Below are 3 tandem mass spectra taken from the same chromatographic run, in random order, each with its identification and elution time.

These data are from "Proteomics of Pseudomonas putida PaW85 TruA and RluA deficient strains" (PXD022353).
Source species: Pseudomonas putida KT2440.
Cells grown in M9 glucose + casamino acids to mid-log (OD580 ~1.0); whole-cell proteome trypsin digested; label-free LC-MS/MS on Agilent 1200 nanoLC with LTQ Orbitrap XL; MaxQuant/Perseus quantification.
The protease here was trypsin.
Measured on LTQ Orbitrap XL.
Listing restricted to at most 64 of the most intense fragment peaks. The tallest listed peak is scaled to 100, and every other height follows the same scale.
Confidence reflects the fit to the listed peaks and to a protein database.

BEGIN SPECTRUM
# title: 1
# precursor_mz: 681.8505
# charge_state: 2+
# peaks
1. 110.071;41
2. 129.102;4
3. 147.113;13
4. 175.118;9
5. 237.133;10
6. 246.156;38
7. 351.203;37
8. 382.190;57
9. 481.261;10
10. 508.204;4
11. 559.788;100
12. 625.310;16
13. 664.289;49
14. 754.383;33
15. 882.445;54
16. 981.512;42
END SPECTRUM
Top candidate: LMHVQHELEAR
Confidence in the match: very high
Explained peaks: 175.118 = y_1, 246.156 = y_2, 754.383 = y_6, 882.445 = y_7, 981.512 = y_8, 559.788 = y_9++, 625.310 = y_10++, 382.190 = b_3, 481.261 = b_4, 237.133 = int. HV, 110.071 = immonium H
Eluted at 58.9 min

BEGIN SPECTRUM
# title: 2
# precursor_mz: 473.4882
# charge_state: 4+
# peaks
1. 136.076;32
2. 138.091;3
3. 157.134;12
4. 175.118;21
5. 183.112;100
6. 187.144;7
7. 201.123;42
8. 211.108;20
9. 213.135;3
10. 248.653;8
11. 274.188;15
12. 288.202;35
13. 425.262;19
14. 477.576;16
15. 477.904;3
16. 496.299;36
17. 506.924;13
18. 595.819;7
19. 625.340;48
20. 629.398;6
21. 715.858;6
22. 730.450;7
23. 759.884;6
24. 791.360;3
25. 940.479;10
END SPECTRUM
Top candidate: EVGSAQEHLDSIEAHLR
Confidence in the match: very high
Explained peaks: 175.118 = y_1, 288.202 = y_2, 425.262 = y_3, 213.135 = y_3++, 496.299 = y_4, 248.653 = y_4++, 625.340 = y_5, 940.479 = y_8, 595.819 = y_10++, 759.884 = y_13++, 506.924 = y_13+++, 715.858 = y_12-NH3++, 211.108 = b_2-H2O, 201.123 = a_2
Eluted at 130.8 min

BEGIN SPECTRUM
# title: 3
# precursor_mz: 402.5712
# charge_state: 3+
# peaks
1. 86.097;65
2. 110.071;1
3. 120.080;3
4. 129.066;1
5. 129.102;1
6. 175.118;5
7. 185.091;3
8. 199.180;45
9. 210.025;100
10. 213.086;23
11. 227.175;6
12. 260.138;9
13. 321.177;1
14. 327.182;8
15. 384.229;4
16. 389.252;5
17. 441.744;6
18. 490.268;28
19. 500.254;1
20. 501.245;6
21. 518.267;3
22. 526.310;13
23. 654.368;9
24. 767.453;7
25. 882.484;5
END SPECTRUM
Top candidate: LIPDIQHTIR
Confidence in the match: very high
Explained peaks: 175.118 = y_1, 389.252 = y_3, 526.310 = y_4, 654.368 = y_5, 767.453 = y_6, 384.229 = y_6++, 882.484 = y_7, 441.744 = y_7++, 490.268 = y_8++, 327.182 = y_8+++, 227.175 = b_2, 199.180 = a_2, 185.091 = int. PD-CO, 213.086 = int. PD, 86.097 = immonium L/I, 110.071 = immonium H
Eluted at 110.0 min